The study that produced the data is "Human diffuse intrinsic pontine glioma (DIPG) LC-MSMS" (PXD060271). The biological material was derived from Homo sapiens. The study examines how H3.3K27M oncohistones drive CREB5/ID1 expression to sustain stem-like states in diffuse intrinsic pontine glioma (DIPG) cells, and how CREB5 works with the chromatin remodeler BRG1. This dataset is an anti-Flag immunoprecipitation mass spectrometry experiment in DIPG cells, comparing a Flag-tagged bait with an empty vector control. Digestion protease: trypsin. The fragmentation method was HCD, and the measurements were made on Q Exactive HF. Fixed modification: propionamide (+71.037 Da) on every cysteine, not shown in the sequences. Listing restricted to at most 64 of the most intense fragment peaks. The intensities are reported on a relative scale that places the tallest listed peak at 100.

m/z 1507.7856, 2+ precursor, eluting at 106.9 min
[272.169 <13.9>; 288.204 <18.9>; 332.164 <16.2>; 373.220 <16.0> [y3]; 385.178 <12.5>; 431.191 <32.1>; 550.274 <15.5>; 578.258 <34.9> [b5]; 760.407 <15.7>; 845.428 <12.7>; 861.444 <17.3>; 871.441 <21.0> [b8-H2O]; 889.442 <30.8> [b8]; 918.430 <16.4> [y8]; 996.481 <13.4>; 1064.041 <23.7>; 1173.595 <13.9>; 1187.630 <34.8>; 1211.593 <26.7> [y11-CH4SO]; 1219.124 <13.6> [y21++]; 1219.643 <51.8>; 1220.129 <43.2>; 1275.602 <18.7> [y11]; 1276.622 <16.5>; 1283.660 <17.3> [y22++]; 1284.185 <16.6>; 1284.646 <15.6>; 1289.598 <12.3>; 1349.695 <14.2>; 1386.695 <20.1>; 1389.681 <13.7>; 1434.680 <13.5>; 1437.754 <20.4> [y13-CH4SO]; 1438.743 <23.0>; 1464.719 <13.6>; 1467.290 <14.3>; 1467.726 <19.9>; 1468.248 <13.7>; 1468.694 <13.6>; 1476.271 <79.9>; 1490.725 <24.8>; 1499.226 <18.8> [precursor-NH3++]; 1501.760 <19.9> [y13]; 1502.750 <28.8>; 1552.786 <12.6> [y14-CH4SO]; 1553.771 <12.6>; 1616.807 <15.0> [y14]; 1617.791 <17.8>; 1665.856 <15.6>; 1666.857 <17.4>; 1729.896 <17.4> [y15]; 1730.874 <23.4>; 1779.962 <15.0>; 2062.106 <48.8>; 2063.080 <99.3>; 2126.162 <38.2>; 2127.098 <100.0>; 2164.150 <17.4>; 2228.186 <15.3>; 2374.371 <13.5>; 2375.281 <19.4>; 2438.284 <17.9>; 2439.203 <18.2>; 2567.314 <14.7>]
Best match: FPGFEPLTPWILDLLGHYAVM[+15.9949]NNPTR (90%)
Modifications: oxidation on M21
Theoretical neutral mass: 3013.5160 Da
Cleavages seen: 9 of 25
Organism: Homo sapiens
Observed mass: 3013.557 Da
Residues whose order the peaks leave open: F1-F4, P6-T8, P9-I11, G16-Y18, A19-N23, P24-R26